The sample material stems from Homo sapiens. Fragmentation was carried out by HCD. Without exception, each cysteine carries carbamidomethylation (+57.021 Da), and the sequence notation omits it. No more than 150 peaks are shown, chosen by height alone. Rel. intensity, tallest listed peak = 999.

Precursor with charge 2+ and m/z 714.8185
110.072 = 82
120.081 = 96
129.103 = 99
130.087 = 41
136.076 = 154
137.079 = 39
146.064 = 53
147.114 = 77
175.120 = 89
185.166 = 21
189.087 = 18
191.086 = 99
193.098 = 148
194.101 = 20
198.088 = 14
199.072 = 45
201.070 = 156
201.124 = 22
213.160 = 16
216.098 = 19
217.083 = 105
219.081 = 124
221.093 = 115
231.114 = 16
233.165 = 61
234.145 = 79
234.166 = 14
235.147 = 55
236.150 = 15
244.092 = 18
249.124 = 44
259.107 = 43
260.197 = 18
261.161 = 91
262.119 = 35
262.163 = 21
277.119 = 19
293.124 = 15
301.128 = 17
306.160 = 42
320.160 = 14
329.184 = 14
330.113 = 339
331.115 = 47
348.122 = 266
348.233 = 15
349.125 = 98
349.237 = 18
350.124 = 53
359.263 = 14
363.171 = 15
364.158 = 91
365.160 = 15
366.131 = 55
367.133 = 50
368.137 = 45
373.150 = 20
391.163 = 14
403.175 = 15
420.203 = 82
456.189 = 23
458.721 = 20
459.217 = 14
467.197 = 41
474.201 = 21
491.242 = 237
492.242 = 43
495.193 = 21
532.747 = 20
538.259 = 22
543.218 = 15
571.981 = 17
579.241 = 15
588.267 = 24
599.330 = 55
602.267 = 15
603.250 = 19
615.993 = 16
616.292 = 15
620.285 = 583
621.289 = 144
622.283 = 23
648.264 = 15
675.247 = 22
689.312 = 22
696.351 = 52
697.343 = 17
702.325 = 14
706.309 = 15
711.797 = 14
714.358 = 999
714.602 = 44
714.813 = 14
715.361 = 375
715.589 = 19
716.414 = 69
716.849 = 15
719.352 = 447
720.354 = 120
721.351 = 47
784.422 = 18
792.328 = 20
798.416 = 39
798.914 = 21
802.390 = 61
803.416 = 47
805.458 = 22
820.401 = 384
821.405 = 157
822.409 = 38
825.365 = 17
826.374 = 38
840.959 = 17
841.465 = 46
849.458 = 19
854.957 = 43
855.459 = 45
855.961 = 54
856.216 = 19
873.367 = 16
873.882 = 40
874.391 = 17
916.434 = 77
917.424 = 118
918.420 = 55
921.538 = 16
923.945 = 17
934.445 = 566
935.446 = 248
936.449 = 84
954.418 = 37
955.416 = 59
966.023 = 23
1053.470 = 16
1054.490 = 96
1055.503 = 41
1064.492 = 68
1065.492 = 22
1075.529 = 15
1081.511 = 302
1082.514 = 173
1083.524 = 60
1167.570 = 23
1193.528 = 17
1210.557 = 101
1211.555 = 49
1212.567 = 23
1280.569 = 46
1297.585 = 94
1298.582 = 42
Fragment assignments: 175.120 y1+, 306.160 y2+, 420.203 y3+, 491.242 y4+, 620.285 y5+, 719.352 y6+, 820.401 y7+, 934.445 y8+, 1081.511 y9+, 1210.557 y10+, 1297.585 y11+, 219.081 b2+, 348.122 b3+, 495.193 b4+, 403.175 y3-NH3+, 702.325 y6-NH3+, 802.390 y7-H2O+, 916.434 y8-H2O+, 917.424 y8-NH3+, 458.721 y8-H2O++, 1064.492 y9-NH3+, 532.747 y9-NH3++, 1193.528 y10-NH3+, 1280.569 y11-NH3+, 201.070 b2-H2O+, 330.113 b3-H2O+, 792.328 b7-NH3+, 191.086 a2+, 467.197 a4+, 706.309 p-NH3++, 189.087 internal-SE-CO, 198.088 internal-NT-H2O, 199.072 internal-SE-H2O, 201.124 internal-TV, 216.098 internal-NT, 217.083 internal-SE, 249.124 internal-EF-CO, 259.107 internal-EF-H2O, 262.119 internal-FN, 277.119 internal-EF, 363.171 internal-FNT, 373.150 internal-EFN-H2O, 391.163 internal-EFN, 120.081 imm F, 331.115 b3-H2O+ M+1, 349.125 b3+ M+1, 492.242 y4+ M+1, 621.289 y5+ M+1, 720.354 y6+ M+1, 721.351 y6+ M+2, 821.405 y7+ M+1, 822.409 y7+ M+2, 918.420 y8-NH3+ M+1, 935.446 y8+ M+1, 936.449 y8+ M+2, 1065.492 y9-NH3+ M+1, 1082.514 y9+ M+1, 1083.524 y9+ M+2, 1211.555 y10+ M+1, 1212.567 y10+ M+2, 1298.582 y11+ M+1
Rank 1: MSEFNTVEANMR - 0.99
Elemental formula: C58H93N17O21S2; Calculated monoisotopic mass: 1427.6173 Da; Error: +3.6 ppm; Bond coverage: 11 of 11; Taxon: Homo sapiens; Precursor neutral mass: 1427.622 Da; Order not shown by the fragments: none